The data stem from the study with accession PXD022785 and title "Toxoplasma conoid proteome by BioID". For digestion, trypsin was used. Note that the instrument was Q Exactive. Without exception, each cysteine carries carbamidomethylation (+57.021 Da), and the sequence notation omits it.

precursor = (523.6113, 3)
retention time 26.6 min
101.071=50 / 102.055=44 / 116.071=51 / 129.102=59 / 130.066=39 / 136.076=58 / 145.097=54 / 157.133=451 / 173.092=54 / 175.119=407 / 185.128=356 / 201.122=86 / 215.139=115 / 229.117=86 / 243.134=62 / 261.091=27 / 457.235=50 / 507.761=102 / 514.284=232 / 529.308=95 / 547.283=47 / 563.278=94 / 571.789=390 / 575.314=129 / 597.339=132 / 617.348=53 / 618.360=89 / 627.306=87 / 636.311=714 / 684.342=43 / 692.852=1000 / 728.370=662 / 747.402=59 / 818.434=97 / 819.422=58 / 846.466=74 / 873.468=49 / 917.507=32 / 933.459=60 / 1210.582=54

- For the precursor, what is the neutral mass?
  1567.812 Da, which is the difference m/z − 1.00728 multiplied by 3.

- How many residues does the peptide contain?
  13 amino acid residues.

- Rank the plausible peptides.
  LAIEQTCRPPLDR 99%

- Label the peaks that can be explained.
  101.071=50 imm Q / 102.055=44 imm E / 116.071=51 ? / 129.102=59 ? / 130.066=39 ? / 136.076=58 ? / 145.097=54 ? / 157.133=451 a2+ / 173.092=54 ? / 175.119=407 y1+ / 185.128=356 b2+ / 201.122=86 int. LD-CO / 215.139=115 int. IE-CO / 229.117=86 int. LD / 243.134=62 int. IE / 261.091=27 ? / 457.235=50 y7++ / 507.761=102 y8++ / 514.284=232 ? / 529.308=95 ? / 547.283=47 ? / 563.278=94 y9-NH3++ / 571.789=390 y9++ / 575.314=129 ? / 597.339=132 y5+ / 617.348=53 ? / 618.360=89 ? / 627.306=87 y10-H2O++ / 636.311=714 y10++ / 684.342=43 y11-NH3++ / 692.852=1000 y11++ / 728.370=662 y12++ / 747.402=59 ? / 818.434=97 ? / 819.422=58 ? / 846.466=74 ? / 873.468=49 ? / 917.507=32 ? / 933.459=60 ? / 1210.582=54 ?

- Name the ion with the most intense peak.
  Identity of m/z 692.852: y11++ - the last 11 residues (IEQTCRPPLDR), charge 2+.